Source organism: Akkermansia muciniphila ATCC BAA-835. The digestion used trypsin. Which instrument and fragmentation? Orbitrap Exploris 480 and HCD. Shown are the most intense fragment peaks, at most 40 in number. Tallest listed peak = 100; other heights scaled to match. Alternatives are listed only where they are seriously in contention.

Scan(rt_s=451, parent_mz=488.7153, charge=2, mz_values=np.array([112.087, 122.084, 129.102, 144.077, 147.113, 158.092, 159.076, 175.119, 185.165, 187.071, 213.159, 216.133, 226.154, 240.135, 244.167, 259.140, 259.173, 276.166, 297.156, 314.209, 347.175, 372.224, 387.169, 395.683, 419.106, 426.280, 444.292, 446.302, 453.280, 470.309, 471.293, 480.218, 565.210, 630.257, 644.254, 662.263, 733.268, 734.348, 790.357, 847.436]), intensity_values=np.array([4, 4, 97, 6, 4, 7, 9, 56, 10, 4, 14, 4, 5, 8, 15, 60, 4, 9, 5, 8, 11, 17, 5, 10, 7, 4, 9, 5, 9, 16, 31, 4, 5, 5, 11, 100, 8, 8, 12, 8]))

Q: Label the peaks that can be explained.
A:
129.102  y1-H2O
147.113  y1
159.076  a2
187.071  b2
226.154  y2-H2O
244.167  y2
297.156  b3-H2O
347.175  y3
387.169  y7-NH3 2+
395.683  y7 2+
419.106  int PCDC
565.210  y5
630.257  b6
644.254  y6-H2O
662.263  y6
733.268  b7
790.357  y7

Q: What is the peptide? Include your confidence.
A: GEKPCDCPK
Estimated confidence: 99%

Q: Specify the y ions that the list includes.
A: y1, y2, y3, y5, y6 and y7.